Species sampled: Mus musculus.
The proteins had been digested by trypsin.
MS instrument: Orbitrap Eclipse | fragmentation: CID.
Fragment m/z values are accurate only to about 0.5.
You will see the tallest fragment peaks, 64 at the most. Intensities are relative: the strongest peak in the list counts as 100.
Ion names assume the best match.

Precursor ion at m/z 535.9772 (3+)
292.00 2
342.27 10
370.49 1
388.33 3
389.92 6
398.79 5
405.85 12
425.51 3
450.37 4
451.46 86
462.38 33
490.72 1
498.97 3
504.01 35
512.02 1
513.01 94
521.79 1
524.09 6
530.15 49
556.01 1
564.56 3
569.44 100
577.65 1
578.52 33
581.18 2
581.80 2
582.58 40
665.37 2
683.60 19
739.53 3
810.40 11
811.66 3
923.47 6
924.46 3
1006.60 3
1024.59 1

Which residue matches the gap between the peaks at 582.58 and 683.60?
Spacing 101.02 -> threonine (T), residue mass 101.05.

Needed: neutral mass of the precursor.
1604.910 Da, where the mass equals 3 times (m/z − 1.00728).

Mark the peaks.
451.46 = y1; 582.58 = y2; 683.60 = y3; 342.27 = y3^2+; 398.79 = y4^2+; 739.53 = b4; 810.40 = b5; 405.85 = b5^2+; 923.47 = b6; 462.38 = b6^2+; 1024.59 = b7; 513.01 = b7^2+; 578.52 = b8^2+; 389.92 = y4-H2O^2+; 425.51 = y5-H2O^2+; 498.97 = y6-H2O^2+; 1006.60 = b7-H2O; 504.01 = b7-H2O^2+; 569.44 = b8-H2O^2+; 530.15 = precursor-H2O^3+; 924.46 = b6 isotope

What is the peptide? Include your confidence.
1. [TMTpro]-AESFALTMK[TMTpro] (0.99)

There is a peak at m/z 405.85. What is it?
The signal at m/z 405.85 is annotated b5^2+: the first 5 residues (AESFA), charge 2+.

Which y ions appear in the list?
y1, y2, y3 and y4.

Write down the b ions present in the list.
b4, b5, b6, b7 and b8.

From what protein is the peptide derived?
UDP-glucuronosyltransferase 3A2 (Ugt3a2, Q8JZZ0), residues 417 to 425.